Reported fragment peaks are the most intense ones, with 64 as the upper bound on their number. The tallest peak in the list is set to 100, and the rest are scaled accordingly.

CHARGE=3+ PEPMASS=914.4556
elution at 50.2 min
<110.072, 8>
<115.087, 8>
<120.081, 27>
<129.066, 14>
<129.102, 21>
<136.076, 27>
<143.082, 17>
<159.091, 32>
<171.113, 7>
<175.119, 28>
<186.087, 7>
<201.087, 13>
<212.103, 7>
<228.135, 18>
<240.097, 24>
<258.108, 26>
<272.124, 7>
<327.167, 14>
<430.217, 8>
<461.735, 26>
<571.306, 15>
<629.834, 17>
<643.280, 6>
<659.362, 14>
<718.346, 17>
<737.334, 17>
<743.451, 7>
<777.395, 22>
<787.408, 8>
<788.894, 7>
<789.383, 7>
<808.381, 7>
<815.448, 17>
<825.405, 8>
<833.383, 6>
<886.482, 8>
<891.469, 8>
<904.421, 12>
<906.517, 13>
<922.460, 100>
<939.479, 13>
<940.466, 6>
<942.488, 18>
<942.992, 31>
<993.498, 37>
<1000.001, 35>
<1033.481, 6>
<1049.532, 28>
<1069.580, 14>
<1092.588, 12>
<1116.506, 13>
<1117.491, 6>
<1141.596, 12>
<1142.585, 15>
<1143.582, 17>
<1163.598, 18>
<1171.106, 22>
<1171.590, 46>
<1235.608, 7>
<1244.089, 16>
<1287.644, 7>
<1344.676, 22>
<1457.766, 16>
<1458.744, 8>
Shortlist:
1. AAEQGWVDGQLQLGSMYYNGIGVKR at M+1	high, 90%
Mods: none; Theoretical neutral mass: 2739.3439 Da; Backbone bonds with an ion: 14 of 24; Protein match: Protein sel-1 homolog 1 (SEL1L, Q9UBV2); Protein positions: 477-501; Order taken from the database: G9-Q12, S15-M16, N19-K24
Peak labels: y1 175.12, y7 743.45, y8 906.52, y9 1069.58, y11 1287.64, y12 1344.68, y13 1457.77, y17++ 942.49, y18++ 1000.00, y19++ 1049.53, y20++ 1142.59, y21++ 1171.11, b2 143.08, b3 272.12, b6 643.28, a2 115.09, internal-GIG 228.14, imm(Y) 136.08, imm(W) 159.09, y17++ isotope 942.99

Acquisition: Sample species: Homo sapiens. Digested with trypsin. MS2 fragmentation method: HCD.